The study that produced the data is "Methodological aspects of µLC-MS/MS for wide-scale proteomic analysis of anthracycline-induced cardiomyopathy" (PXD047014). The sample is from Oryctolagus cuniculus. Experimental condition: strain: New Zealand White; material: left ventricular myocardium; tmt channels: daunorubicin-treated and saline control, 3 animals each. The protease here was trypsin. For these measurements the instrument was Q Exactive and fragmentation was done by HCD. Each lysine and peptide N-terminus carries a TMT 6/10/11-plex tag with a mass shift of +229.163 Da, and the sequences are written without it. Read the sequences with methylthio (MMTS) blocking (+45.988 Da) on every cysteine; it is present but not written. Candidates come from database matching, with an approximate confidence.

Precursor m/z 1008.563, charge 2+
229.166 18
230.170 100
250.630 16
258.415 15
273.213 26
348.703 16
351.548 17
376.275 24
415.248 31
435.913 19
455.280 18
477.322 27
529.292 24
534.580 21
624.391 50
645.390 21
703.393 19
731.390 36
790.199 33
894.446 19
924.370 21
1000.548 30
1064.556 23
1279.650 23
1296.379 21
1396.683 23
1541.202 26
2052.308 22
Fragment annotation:
y1 +K 376.275
y2 +T 477.322
y3 +F 624.391
b2 +AN 415.248
b3 +N 529.292
b5 +TT 731.390
b6 +Y 894.446
b8 +GL 1064.556
b11 +SAG 1279.650
a1 273.213
a5 703.393
intact tag 230.170
Possible sequences: {"ANNTTYGLSAGIFTK": "99%"}
Theoretical neutral mass: 2015.1093 Da
Bond coverage: 9 of 14
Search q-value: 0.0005
Stretches of unproven order: A1-N2, G7-L8, S9-G11